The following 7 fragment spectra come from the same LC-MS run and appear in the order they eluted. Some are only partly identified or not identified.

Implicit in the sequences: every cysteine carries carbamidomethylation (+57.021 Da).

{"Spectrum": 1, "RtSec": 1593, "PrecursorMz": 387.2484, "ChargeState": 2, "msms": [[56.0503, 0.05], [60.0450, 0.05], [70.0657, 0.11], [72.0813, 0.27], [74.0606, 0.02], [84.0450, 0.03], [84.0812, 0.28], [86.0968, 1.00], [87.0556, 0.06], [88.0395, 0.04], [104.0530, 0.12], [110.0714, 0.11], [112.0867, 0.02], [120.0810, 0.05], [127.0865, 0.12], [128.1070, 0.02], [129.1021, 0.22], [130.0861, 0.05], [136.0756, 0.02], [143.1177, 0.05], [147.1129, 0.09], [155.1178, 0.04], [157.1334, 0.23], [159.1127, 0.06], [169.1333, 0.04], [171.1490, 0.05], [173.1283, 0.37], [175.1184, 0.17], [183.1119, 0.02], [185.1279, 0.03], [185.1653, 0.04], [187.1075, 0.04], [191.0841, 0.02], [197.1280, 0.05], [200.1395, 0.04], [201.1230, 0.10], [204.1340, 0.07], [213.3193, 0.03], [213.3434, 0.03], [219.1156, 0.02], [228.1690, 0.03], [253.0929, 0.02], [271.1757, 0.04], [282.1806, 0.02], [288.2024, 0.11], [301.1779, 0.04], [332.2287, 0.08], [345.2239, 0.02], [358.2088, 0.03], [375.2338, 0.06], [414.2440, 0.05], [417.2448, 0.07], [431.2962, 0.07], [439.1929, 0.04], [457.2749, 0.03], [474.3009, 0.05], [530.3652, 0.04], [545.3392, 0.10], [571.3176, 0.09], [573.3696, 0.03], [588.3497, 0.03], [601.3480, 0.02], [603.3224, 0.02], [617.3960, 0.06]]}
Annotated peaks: 147.1129 y1 +K | 204.1340 y2 +G | 375.2338 y3 +K(+43.01) | 474.3009 y4 +V | 573.3696 y5 +V | 201.1230 b2 +LS | 129.1021 y1-H2O | 130.0861 y1-NH3 | 187.1075 y2-NH3 | 358.2088 y3-NH3 | 457.2749 y4-NH3 | 183.1119 b2-H2O | 282.1806 b3-H2O | 173.1283 a2 | 271.1757 internal VK(+43.01) | 60.0450 immonium S | 72.0813 immonium V | 84.0812 immonium K-NH3 | 86.0968 immonium L/I
Top candidate: LSVVK(+43.01)GK (prob. 75%) / something unlisted (prob. 25%)
Measured neutral mass: 772.482 Da

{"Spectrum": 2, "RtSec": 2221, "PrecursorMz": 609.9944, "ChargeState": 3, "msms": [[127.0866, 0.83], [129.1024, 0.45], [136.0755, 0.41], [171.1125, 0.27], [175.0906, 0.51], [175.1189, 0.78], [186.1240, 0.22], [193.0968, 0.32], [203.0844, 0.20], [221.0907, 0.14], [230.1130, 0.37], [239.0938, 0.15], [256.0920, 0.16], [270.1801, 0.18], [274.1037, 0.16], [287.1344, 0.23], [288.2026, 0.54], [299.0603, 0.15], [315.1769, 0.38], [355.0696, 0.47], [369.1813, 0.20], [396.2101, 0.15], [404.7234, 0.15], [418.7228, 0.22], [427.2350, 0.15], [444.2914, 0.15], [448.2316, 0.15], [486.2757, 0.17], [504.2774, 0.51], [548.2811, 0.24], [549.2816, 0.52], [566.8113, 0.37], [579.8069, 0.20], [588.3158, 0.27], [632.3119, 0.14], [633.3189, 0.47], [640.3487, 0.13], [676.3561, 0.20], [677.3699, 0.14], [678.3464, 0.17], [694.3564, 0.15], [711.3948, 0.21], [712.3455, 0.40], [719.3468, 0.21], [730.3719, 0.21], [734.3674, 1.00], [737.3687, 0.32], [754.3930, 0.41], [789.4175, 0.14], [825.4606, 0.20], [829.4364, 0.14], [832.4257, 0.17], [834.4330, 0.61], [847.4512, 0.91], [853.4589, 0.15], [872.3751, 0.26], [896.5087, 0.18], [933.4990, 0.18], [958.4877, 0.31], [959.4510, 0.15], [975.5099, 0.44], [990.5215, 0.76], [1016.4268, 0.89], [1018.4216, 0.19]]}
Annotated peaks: 175.1189 y1 +R | 288.2026 y2 +I | 504.2774 y4 +SE | 633.3189 y5 +E | 734.3674 y6 +T | 847.4512 y7 +L | 975.5099 y8 +Q | 315.1769 b3 +GTR | 640.3487 b6 +PGK(+43.01) | 754.3930 b7 +N | 853.4589 b8 +V | 427.2350 b8++ | 829.4364 y7-H2O | 958.4877 y8-NH3 | 737.3687 b7-NH3 | 418.7228 b8-NH3++
Top candidate: GTRPGK(+43.01)NVQLTESEIR (prob. 85%) / something unlisted (prob. 15%)
Monoisotopic mass: 1826.9599 Da
Intensity explained: 34%
Source protein: Serine/threonine-protein phosphatase (DPMN_009335, A0A9D4N0A9)
Protein positions: 21-36
Measured neutral mass: 1826.961 Da

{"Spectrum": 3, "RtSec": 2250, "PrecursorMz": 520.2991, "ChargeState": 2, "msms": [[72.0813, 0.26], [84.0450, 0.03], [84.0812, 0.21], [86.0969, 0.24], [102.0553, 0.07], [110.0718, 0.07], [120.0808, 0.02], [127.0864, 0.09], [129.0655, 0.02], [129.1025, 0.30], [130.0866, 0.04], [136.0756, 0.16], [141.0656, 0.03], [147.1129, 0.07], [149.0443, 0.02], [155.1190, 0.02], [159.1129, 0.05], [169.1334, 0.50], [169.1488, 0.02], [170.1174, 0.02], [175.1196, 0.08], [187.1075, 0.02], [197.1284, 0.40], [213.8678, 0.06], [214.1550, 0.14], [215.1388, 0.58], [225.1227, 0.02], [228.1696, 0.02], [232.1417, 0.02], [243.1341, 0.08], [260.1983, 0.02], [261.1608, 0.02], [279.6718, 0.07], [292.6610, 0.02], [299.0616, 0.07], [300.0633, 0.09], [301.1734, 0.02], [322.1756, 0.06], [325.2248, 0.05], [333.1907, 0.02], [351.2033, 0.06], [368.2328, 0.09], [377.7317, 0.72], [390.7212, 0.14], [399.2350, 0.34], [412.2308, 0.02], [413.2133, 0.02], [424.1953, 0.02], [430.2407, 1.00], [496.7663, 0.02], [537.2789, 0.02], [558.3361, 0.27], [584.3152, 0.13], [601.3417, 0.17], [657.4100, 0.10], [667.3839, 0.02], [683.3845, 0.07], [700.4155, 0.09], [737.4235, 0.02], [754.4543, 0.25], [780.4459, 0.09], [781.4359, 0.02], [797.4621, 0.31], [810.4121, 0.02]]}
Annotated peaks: 175.1196 y1 +R | 232.1417 y2 +G | 333.1907 y3 +T | 430.2407 y4 +P | 601.3417 y5 +K(+43.01) | 301.1734 y5++ | 700.4155 y6 +V | 797.4621 y7 +P | 399.2350 y7++ | 243.1341 b2 +EL | 412.2308 y4-H2O | 413.2133 y4-NH3 | 584.3152 y5-NH3 | 292.6610 y5-NH3++ | 683.3845 y6-NH3 | 780.4459 y7-NH3 | 390.7212 y7-NH3++ | 225.1227 b2-H2O | 322.1756 b3-H2O | 102.0553 a1 | 215.1388 a2 | 169.1334 internal PV-CO | 197.1284 internal PV | 72.0813 immonium V | 84.0450 immonium E-H2O | 86.0969 immonium L/I
Top candidate: ELPVK(+43.01)PTGR (prob. 90%)
Monoisotopic mass: 1038.5822 Da
Intensity explained: 59%
Source protein: Uncharacterized protein (DPMN_118122, A0A9D4JN80)
Protein positions: 2340-2348
Measured neutral mass: 1038.584 Da

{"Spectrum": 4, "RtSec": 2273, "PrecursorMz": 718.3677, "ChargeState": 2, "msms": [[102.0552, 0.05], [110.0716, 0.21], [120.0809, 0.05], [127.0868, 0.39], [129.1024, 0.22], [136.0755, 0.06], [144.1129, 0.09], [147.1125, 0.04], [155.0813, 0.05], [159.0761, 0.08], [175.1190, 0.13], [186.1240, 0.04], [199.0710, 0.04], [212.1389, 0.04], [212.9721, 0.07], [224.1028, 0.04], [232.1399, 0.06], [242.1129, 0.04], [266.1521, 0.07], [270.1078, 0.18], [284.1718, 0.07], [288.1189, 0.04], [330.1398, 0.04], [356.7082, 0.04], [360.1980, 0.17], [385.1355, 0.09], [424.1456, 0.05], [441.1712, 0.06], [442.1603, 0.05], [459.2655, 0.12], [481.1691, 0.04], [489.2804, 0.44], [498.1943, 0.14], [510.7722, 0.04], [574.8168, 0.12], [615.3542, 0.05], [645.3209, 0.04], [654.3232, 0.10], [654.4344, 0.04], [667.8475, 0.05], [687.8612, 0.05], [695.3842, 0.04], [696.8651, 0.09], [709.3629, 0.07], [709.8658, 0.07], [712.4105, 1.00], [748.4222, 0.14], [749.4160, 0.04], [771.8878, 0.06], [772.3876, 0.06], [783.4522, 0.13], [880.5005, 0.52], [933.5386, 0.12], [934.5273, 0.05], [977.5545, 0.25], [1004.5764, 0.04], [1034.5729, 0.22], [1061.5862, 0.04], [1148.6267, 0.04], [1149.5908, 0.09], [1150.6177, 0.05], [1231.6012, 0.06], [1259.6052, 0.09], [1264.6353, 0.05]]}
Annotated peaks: 175.1190 y1 +R | 232.1399 y2 +G | 360.1980 y4 +GA | 459.2655 y5 +V | 615.3542 y7 +GV | 712.4105 y8 +P | 356.7082 y8++ | 783.4522 y9 +A | 880.5005 y10 +P | 977.5545 y11 +P | 489.2804 y11++ | 1034.5729 y12 +G | 1149.5908 y13 +D | 1264.6353 y14 +D | 695.3842 y8-NH3 | 270.1078 b2-NH3 | 385.1355 b3-NH3 | 441.1712 b4-H2O | 442.1603 b4-NH3 | 144.1129 a1 | 709.3629 prec-H2O++ | 127.0868 internal GP-CO | 155.0813 internal GP | 266.1521 internal PPA | 709.8658 prec-H2O++ iso1
Top candidate: (+43.01)-KDDGPPAPGVVGAGR (prob. 65%) / K(+43.01)DDGPPAPGVVGAGR (prob. 25%)
Source protein: Sphingomyelin phosphodiesterase (DPMN_009325, A0A9D4RXY7)
Protein positions: 242-256
Measured neutral mass: 1434.721 Da

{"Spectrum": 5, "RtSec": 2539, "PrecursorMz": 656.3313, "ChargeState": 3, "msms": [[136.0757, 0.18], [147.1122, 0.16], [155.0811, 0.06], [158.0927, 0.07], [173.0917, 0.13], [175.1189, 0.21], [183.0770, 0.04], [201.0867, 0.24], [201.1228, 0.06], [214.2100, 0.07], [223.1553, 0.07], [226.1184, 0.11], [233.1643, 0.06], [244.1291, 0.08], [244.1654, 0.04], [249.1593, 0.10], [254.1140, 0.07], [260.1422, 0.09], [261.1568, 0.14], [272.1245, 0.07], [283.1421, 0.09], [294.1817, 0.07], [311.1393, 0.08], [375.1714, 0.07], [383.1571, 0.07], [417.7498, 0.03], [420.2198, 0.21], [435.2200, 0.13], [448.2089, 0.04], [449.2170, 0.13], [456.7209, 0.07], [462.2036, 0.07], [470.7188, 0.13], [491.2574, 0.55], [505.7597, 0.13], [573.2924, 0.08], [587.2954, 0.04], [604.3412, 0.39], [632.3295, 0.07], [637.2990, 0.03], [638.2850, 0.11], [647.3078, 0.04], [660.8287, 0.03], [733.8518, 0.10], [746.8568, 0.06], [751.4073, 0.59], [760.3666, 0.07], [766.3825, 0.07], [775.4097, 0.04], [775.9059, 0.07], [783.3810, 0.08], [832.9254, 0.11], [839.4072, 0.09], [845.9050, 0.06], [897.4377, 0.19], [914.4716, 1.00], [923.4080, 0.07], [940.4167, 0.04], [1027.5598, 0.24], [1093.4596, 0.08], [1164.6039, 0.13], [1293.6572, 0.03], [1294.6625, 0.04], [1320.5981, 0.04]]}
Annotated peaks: 175.1189 y1 +R | 420.2198 y4 +GTS | 491.2574 y5 +A | 604.3412 y6 +I | 751.4073 y7 +F | 914.4716 y8 +Y | 1027.5598 y9 +I | 1293.6572 y11 +EH | 775.4097 y13++ +KQ | 832.9254 y14++ +D | 470.7188 b7++ | 158.0927 y1-NH3 | 897.4377 y8-NH3 | 923.4080 b7-NH3 | 462.2036 b7-NH3++ | 244.1291 internal DK | 283.1421 internal YF-CO | 311.1393 internal YF | 136.0757 immonium Y | 1294.6625 y11 iso1
Top candidate: MK(+43.01)DKQEHIYFIAGTSR (prob. 60%) / MKDK(+43.01)QEHIYFIAGTSR (prob. 15%) / (+43.01)-MKDKQEHIYFIAGTSR (prob. 10%) / something unlisted (prob. 15%)
Source protein: Histidine kinase/HSP90-like ATPase domain-containing protein (DPMN_005153, A0A9D4MS56)
Protein positions: 531-546
Measured neutral mass: 1965.972 Da

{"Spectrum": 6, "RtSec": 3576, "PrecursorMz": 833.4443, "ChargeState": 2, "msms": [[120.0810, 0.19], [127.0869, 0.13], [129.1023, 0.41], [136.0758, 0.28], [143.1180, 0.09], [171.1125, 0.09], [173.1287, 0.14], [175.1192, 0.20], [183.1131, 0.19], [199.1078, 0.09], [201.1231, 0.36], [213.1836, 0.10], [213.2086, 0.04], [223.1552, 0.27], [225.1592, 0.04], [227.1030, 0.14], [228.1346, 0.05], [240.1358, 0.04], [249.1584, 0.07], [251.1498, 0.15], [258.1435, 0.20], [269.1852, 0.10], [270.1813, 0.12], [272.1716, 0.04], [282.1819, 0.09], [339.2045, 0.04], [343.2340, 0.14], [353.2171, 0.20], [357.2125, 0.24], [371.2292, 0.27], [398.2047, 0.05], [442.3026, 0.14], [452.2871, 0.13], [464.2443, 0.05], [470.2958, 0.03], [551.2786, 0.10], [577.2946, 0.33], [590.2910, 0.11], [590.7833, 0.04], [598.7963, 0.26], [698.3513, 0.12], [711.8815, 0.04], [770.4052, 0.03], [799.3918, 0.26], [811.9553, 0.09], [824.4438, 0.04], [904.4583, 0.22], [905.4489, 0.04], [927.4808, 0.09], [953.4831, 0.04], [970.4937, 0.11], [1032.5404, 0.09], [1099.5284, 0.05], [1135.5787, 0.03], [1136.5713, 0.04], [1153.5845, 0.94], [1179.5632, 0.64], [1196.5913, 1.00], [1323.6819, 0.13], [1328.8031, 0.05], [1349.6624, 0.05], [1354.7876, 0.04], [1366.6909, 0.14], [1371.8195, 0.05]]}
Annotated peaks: 175.1192 y1 +R | 464.2443 y4 +STT | 551.2786 y5 +S | 698.3513 y6 +F | 799.3918 y7 +T | 970.4937 y8 +K(+43.01) | 1099.5284 y9 +E | 1196.5913 y10 +P | 598.7963 y10++ | 1366.6909 y12 +GL | 201.1231 b2 +VT | 357.2125 b4 +VG | 470.2958 b5 +L | 1179.5632 y10-NH3 | 590.2910 y10-NH3++ | 1349.6624 y12-NH3 | 183.1131 b2-H2O | 282.1819 b3-H2O | 339.2045 b4-H2O | 452.2871 b5-H2O | 173.1287 a2 | 442.3026 a5 | 824.4438 prec-H2O++ | 143.1180 internal GL-CO | 171.1125 internal GL | 199.1078 internal PE-CO | 227.1030 internal PE | 240.1358 internal TVG-H2O | 258.1435 internal TVG | 270.1813 internal VGL | 371.2292 internal TVGL | 398.2047 internal PEK(+43.01) | 120.0810 immonium F
Top candidate: VTVGLPEK(+43.01)TFSSTTR (prob. 90%)
Monoisotopic mass: 1664.8733 Da
Intensity explained: 57%
Measured neutral mass: 1664.874 Da

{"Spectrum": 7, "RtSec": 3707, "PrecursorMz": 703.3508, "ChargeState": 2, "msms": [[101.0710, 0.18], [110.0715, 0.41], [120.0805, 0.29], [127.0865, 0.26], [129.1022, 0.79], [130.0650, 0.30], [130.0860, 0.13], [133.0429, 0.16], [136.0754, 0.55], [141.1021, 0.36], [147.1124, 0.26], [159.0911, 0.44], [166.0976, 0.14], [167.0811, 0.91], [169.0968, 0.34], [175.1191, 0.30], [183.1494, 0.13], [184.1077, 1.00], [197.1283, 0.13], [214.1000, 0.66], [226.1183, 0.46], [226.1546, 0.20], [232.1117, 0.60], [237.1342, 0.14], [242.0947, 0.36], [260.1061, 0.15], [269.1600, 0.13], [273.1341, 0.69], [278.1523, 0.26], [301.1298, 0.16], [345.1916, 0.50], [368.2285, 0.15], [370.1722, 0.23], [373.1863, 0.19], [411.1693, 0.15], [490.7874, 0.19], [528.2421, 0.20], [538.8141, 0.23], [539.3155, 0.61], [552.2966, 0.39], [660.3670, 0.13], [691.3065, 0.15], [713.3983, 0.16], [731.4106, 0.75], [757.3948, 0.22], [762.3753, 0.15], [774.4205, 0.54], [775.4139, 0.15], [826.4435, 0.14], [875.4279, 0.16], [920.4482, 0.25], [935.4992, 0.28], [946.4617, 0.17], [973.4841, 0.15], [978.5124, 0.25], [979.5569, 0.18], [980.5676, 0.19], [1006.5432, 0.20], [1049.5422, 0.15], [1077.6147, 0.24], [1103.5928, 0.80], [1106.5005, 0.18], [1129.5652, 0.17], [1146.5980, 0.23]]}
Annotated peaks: 147.1124 y1 +K | 278.1523 y2 +M | 774.4205 y6 | 978.5124 y8 +GF | 1049.5422 y9 +A | 1146.5980 y10 +P | 260.1061 b2 +QM | 129.1022 y1-H2O | 130.0860 y1-NH3 | 757.3948 y6-NH3 | 1129.5652 y10-NH3 | 242.0947 b2-H2O | 411.1693 b4-NH3 | 101.0710 a1 | 232.1117 a2 | 120.0805 immonium F
Top candidate: QMPAGFPK(+43.01)VEMK (prob. 90%)
Monoisotopic mass: 1404.6894 Da
Intensity explained: 24%
Measured neutral mass: 1404.687 Da

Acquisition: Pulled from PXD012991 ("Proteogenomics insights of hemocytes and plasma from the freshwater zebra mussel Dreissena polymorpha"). The origin of the sample is Dreissena polymorpha. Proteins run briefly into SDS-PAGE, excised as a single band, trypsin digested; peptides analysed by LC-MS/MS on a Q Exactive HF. Digested with trypsin.